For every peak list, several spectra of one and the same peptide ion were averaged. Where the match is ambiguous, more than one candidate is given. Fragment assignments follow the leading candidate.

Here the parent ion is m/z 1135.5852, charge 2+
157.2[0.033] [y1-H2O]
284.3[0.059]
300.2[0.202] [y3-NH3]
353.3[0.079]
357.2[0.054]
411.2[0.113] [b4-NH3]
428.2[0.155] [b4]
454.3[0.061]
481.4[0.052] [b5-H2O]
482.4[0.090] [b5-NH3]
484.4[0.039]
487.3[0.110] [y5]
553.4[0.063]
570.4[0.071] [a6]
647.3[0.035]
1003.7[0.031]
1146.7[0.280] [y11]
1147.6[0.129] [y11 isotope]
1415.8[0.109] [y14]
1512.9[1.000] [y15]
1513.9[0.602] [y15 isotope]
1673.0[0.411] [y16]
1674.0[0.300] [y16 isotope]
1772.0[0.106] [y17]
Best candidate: AQVEAVC(+57.02)PGIVSC(+57.02)ADILAVAAR [good]
Mods: carbamidomethylation on C7 and carbamidomethylation on C13 | Bonds covered: 7 of 21 | Residues whose order the peaks leave open: A1-E4, G9-V11, S12-L17, A18-R22

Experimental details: Taxonomy: Zea mays. Frag. method: HCD. Fragment masses are of low resolution, good to about 0.5 m/z.